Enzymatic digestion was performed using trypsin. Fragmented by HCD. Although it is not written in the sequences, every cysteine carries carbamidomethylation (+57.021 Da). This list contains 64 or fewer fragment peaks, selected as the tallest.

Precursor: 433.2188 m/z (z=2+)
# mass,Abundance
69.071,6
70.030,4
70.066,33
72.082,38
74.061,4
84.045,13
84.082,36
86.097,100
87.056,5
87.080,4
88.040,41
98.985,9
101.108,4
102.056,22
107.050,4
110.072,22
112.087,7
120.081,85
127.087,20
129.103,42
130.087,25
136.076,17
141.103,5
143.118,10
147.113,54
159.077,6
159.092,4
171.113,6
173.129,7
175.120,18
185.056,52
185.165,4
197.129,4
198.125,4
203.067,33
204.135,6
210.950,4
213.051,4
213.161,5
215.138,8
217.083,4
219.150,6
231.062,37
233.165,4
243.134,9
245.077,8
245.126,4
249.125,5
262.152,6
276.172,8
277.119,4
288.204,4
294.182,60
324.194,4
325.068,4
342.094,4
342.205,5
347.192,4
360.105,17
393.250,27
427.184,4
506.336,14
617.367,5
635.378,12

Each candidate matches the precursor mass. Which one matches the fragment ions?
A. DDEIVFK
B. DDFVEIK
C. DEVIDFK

A fits best.

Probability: 0.99
Annotation:
72.082  immonium V
84.045  immonium E-H2O
84.082  immonium K-NH3
86.097  immonium L/I
88.040  a1
101.108  immonium K
102.056  immonium E
120.081  immonium F
129.103  y1-H2O
130.087  y1-NH3
147.113  y1
185.165  int(IV-CO)
203.067  a2
213.051  b2-H2O
213.161  int(IV)
215.138  int(EI-CO)
217.083  int(DE-CO)
231.062  b2
243.134  int(EI)
245.077  int(DE)
276.172  y2-H2O
294.182  y2
324.194  int(EIV-H2O)
342.094  b3-H2O
342.205  int(EIV)
360.105  b3
393.250  y3
506.336  y4
617.367  y5-H2O
635.378  y5